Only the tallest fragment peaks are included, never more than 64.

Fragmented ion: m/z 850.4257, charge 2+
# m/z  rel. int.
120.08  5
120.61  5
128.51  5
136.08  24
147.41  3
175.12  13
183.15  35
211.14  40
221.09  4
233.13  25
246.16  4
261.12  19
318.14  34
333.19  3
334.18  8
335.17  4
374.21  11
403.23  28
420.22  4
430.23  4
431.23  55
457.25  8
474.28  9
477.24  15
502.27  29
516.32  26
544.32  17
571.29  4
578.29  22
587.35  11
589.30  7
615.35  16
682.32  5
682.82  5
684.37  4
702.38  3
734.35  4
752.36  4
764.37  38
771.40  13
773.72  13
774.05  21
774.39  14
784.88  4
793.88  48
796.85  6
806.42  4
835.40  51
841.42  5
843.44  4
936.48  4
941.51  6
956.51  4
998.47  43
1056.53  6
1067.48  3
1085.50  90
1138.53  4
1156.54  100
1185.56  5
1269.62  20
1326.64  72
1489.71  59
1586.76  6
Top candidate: LPYGLASYAWTGSSAR 99%
Monoisotopic mass: 1698.8366 Da
Precursor error: +0.2 ppm
Share of listed intensity explained: 86%
Bond coverage: 15 of 15
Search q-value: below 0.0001
Source protein: Succinate semialdehyde dehydrogenase (Pden_4416, A1BAD6)
Taxon: Paracoccus denitrificans
Residues the ladder does not order: none
Ions assigned:
m/z 175.12: y1
m/z 246.16: y2
m/z 333.19: y3
m/z 420.22: y4
m/z 477.24: y5
m/z 578.29: y6
m/z 764.37: y7
m/z 835.40: y8
m/z 998.47: y9
m/z 1085.50: y10
m/z 1156.54: y11
m/z 1269.62: y12
m/z 1326.64: y13
m/z 1489.71: y14
m/z 1586.76: y15
m/z 793.88: y15²⁺
m/z 211.14: b2
m/z 374.21: b3
m/z 431.23: b4
m/z 544.32: b5
m/z 615.35: b6
m/z 702.38: b7
m/z 936.48: b9
m/z 1067.48: y10-H2O
m/z 1138.53: y11-H2O
m/z 784.88: y15-H2O²⁺
m/z 684.37: b7-H2O
m/z 183.15: a2
m/z 403.23: a4
m/z 516.32: a5
m/z 587.35: a6
m/z 841.42: precursor-H2O²⁺
m/z 221.09: internal YG
m/z 233.13: internal PY-CO
m/z 261.12: internal PY
m/z 318.14: internal PYG
m/z 334.18: internal YGL
m/z 502.27: internal PYGLA
m/z 589.30: internal PYGLAS
m/z 136.08: imm(Y)

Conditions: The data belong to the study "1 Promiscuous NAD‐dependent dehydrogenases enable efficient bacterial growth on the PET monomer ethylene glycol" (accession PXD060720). Organism of origin: Paracoccus denitrificans SD1. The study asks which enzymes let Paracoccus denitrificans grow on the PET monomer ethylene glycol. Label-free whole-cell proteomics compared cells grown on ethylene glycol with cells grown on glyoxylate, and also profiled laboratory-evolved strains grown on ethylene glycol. Recorded for this sample: material: cells. Peptides were produced with trypsin as the protease. Data were collected with HCD fragmentation on Orbitrap Exploris 480.